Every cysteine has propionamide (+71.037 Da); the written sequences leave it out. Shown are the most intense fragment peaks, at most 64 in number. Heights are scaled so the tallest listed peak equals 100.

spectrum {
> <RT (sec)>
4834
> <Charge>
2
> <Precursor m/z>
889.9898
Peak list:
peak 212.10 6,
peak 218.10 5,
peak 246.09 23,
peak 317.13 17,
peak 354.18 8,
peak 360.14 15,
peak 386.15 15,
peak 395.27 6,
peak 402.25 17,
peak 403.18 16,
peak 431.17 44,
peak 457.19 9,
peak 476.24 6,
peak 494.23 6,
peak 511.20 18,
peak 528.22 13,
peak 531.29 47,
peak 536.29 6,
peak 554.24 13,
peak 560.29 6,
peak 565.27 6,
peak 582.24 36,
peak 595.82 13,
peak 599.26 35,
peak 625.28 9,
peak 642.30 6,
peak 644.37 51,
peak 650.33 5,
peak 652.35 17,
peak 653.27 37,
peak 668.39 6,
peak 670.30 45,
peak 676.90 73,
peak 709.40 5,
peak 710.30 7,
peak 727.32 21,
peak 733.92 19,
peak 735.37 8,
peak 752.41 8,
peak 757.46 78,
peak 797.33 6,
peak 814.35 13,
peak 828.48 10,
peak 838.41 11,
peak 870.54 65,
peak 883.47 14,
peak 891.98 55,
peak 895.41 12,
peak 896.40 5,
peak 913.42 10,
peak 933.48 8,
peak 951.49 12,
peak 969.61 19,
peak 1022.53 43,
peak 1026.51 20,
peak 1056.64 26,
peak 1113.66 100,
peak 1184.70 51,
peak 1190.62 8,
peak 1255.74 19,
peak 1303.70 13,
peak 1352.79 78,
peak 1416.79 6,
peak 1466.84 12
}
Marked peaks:
m/z 757.46: y(8)+
m/z 828.48: y(9)+ +A
m/z 536.29: b(5)+
m/z 650.33: b(6)+ +N
m/z 838.41: b(8)+ +ST
m/z 951.49: b(9)+ +I
m/z 476.24: b(9)++
m/z 1022.53: b(10)+ +A
m/z 560.29: b(11)++ +P
m/z 1190.62: b(12)+ +A
m/z 595.82: b(12)++
m/z 1303.70: b(13)+ +L
m/z 652.35: b(13)++
m/z 1416.79: b(14)+ +I
m/z 752.41: b(15)++ +S
m/z 933.48: b(9)-H2O+
What it could be: {"AVDHINSTIAPALISSGL": "99%"}
Formula: C78H131N21O26
Calculated mass: 1777.9574 Da
Precursor mass error: +4.3 ppm
Matched intensity: 18%
Bond coverage: 10 of 17
Neutral mass: 1777.965 Da
Peptide ends: one end was not made by the enzyme
Residues whose order the peaks leave open: A1-I5, S7-T8, S16-L18

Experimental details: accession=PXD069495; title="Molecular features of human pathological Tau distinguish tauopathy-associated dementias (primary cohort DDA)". The sample was prepared from Homo sapiens. Experimental condition: material: cerebral cortex; clinical group: Alzheimer disease; extract: sarkosyl-insoluble fraction. The proteins had been digested by trypsin. Mass spectrometer used: timsTOF Pro.